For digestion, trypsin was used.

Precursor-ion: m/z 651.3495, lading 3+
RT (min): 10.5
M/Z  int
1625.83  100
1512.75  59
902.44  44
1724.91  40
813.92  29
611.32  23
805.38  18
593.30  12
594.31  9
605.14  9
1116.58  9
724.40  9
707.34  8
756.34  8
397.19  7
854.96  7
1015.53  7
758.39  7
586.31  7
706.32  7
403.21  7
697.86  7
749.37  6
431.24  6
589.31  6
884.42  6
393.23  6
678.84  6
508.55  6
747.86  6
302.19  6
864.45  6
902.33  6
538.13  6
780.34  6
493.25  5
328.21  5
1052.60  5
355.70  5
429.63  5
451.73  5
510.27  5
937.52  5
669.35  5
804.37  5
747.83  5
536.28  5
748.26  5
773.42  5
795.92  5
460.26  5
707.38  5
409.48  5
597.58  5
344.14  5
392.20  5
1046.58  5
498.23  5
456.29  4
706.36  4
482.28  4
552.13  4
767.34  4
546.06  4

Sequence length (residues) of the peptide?
19 residues in total.

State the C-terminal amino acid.
The residue is lysine (K).

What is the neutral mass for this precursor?
Subtract 1.00728 from the m/z and multiply the result by 3: 1951.027 Da.

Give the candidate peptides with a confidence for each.
GGIVLTGTHTLPVEQGNMK - firm

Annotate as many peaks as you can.
m/z 392.20: y3
m/z 451.73: y8 2+
m/z 460.26: b10-H2O 2+
m/z 669.35: y12-NH3 2+
m/z 706.32: y6
m/z 706.36: y13 2+
m/z 747.86: y14-H2O 2+
m/z 805.38: y7
m/z 884.42: y8-H2O
m/z 902.44: y8
m/z 937.52: b10
m/z 1015.53: y9
m/z 1116.58: y10
m/z 1512.75: y14
m/z 1625.83: y15
m/z 1724.91: y16

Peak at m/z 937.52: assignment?
m/z 937.52 corresponds to b10, i.e. the first 10 residues (GGIVLTGTHT), charge 1+.

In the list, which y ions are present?
y3, y6, y7, y8, y9, y10, y13, y14, y15 and y16.